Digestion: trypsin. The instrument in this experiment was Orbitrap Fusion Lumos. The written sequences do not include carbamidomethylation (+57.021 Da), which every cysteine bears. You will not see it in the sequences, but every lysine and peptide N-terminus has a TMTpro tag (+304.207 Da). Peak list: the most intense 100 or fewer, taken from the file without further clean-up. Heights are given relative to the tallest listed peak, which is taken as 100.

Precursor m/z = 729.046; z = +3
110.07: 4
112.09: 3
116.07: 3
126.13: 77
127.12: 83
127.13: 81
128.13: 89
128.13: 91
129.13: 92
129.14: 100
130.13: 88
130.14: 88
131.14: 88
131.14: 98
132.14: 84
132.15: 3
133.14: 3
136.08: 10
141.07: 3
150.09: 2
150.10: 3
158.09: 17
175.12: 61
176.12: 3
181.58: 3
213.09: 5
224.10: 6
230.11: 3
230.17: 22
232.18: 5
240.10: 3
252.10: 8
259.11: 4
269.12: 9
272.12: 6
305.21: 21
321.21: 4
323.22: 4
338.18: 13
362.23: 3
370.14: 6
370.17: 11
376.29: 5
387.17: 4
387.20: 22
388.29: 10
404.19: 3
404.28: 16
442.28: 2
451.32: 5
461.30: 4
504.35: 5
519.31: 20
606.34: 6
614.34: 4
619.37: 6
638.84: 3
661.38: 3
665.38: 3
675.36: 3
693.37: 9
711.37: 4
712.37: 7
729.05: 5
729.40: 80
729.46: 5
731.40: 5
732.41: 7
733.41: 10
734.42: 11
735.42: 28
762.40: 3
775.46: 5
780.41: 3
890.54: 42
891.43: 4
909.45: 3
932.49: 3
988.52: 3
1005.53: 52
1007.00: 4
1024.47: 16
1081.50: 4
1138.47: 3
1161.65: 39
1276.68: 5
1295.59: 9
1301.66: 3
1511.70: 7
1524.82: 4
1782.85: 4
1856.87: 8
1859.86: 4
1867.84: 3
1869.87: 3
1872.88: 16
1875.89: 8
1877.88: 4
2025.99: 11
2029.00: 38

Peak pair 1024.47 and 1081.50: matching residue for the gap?
The gap is 57.03, which matches glycine (G), residue mass 57.02.

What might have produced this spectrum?
1. VDSSSEDGVDAKPDR [almost certain, 99%]

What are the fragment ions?
175.12 -> y1 | 387.20 -> y3 | 890.54 -> y5 | 1161.65 -> y8 | 1276.68 -> y9 | 638.84 -> y9²⁺ | 891.43 -> y14²⁺ | 404.28 -> b1 | 519.31 -> b2 | 606.34 -> b3 | 693.37 -> b4 | 780.41 -> b5 | 909.45 -> b6 | 1024.47 -> b7 | 1081.50 -> b8 | 1295.59 -> b10 | 158.09 -> y1-NH3 | 370.17 -> y3-NH3 | 675.36 -> b4-H2O | 762.40 -> b5-H2O | 376.29 -> a1 | 665.38 -> a4 | 729.05 -> prec³⁺ | 619.37 -> internal DAK | 112.09 -> immonium R-NH3 | 305.21 -> tag ion | 126.13 -> tag reporter | 127.12 -> tag reporter | 127.13 -> tag reporter | 128.13 -> tag reporter | 128.13 -> tag reporter | 129.13 -> tag reporter | 129.14 -> tag reporter | 130.13 -> tag reporter | 130.14 -> tag reporter | 131.14 -> tag reporter | 131.14 -> tag reporter | 132.14 -> tag reporter | 132.15 -> tag reporter | 133.14 -> tag reporter | 176.12 -> y1 M+1

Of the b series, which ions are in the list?
b1, b2, b3, b4, b5, b6, b7, b8 and b10.